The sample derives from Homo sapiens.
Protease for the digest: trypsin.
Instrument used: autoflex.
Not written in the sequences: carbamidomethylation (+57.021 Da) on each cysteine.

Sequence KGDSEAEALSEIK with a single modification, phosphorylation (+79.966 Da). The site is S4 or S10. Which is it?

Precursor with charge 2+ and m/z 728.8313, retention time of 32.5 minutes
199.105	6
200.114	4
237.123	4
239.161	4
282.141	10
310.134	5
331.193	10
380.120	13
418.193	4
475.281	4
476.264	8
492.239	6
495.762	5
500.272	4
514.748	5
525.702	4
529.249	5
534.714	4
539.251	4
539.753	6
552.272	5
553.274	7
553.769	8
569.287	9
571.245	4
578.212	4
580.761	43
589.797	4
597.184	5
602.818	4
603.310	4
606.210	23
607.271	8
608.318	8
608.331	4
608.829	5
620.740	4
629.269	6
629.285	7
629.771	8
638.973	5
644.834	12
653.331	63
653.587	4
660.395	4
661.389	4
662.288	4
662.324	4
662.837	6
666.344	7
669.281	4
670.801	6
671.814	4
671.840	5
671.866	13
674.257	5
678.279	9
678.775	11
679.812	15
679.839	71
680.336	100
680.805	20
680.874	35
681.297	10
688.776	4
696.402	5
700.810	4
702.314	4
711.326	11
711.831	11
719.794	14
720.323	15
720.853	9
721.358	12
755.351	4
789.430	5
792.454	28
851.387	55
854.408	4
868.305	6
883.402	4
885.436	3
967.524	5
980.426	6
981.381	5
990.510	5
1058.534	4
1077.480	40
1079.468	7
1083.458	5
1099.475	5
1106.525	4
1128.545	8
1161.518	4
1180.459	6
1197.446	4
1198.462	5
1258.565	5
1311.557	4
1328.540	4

Supporting ion data: y4 at 476.264, b5 at 597.184 and b8 at 868.305. Fit: S4, not S10. The site of modification is S4; the peptide is KGDS[Phospho]EAEALSEIK.

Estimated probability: 99%
Explained peaks:
mz,ion
476.264,y4
525.702,b10-H2O(2+)
534.714,b10(2+)
597.184,b5
660.395,y6
679.839,parent-H3PO4(2+)
680.336,parent-H3PO4(2+) isotope
720.323,parent-NH3(2+)
789.430,y7
868.305,b8
883.402,b9-H3PO4
981.381,b9
1058.534,y10-H3PO4
1099.475,b11-H3PO4
1180.459,b11-NH3
1197.446,b11
1311.557,y12-NH3
1328.540,y12